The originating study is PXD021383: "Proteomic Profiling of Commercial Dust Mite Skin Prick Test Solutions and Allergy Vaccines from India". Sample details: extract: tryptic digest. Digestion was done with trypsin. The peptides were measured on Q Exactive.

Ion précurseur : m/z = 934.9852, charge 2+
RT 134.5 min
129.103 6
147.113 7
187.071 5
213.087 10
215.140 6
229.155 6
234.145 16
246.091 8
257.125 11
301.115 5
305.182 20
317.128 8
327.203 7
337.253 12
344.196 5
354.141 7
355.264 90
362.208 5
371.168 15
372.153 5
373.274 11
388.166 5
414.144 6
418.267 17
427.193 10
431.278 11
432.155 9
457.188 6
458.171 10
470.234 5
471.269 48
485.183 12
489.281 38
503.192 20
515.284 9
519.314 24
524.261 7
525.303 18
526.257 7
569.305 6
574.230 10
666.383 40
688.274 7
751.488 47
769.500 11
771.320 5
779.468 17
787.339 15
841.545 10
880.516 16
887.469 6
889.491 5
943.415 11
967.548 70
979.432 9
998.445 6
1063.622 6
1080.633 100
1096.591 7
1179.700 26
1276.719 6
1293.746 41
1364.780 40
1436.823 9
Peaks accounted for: 147.113 = y1, 234.145 = y2, 305.182 = y3, 418.267 = y4, 519.314 = y5, 967.548 = y9, 1080.633 = y10, 1179.700 = y11, 1293.746 = y12, 1364.780 = y13, 187.071 = b2, 432.155 = b5, 503.192 = b6, 574.230 = b7, 688.274 = b8, 787.339 = b9, 129.103 = y1-H2O, 1276.719 = y12-NH3, 414.144 = b5-H2O, 485.183 = b6-H2O, 215.140 = internal TI, 246.091 = internal MGG, 257.125 = internal AAN, 317.128 = internal MGGA, 327.203 = internal NVL
Putative peptide: ADMGGAANVLATIYTLASK selected as M+2 (near certain)
Modifications: none
Monoisotopic mass: 1865.9557 Da
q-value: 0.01
Protein match: Cytosol aminopeptidase (RDWZM_000653, A0A9Q0M995)
Position in protein: 276-294